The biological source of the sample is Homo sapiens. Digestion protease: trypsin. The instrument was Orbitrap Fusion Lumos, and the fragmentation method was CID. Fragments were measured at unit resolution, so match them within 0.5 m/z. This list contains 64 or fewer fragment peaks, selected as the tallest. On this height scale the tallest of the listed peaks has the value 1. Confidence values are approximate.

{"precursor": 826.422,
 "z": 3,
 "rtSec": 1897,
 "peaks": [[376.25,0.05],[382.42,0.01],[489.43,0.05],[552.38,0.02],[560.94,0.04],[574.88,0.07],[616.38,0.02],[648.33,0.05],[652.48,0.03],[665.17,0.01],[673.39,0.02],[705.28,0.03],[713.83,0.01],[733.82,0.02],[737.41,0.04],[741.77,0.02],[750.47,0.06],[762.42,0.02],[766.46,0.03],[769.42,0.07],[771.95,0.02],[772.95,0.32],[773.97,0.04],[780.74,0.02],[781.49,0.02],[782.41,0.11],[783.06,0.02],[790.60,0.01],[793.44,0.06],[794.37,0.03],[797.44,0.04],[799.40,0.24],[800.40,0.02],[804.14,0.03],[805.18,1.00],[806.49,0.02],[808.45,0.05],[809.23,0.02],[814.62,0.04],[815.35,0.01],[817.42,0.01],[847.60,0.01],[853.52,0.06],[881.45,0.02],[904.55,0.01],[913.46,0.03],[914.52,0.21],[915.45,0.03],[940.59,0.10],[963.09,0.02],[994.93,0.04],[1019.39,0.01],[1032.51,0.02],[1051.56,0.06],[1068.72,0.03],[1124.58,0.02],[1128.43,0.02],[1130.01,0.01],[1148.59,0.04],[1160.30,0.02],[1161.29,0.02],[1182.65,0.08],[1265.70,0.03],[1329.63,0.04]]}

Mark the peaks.
y1 +K[TMT6plex] at 376.25 | y2 +L at 489.43 | y3 +Y at 652.48 | y4 +N at 766.46 | y5 +S at 853.52 | y6 +S at 940.59 | y7 +Q at 1068.72 | y8 +N at 1182.65 | y9 +M[Oxidation] at 1329.63 | b7 at 914.52 | b9 +PH at 1148.59 | b9++ at 574.88 | b10++ +M[Oxidation] at 648.33 | b11++ +N at 705.28 | b12++ +Q at 769.42 | b15++ +SSN at 913.46 | b16++ +Y at 994.93 | y11++ or b6-H2O at 782.41 | b7 isotope at 915.45

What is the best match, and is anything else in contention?
#1 [TMT6plex]-PSPSTTNPHM[Oxidation]NQSSNYLK[TMT6plex] | 99%

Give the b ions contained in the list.
b7, b9, b10, b11, b12, b15 and b16.

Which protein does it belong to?
Ligand-dependent nuclear receptor-interacting factor 1 (LRIF1, Q5T3J3), residues 450 to 467.

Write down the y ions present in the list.
y1, y2, y3, y4, y5, y6, y7, y8 and y9.

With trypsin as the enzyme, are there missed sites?
Missed sites: 0.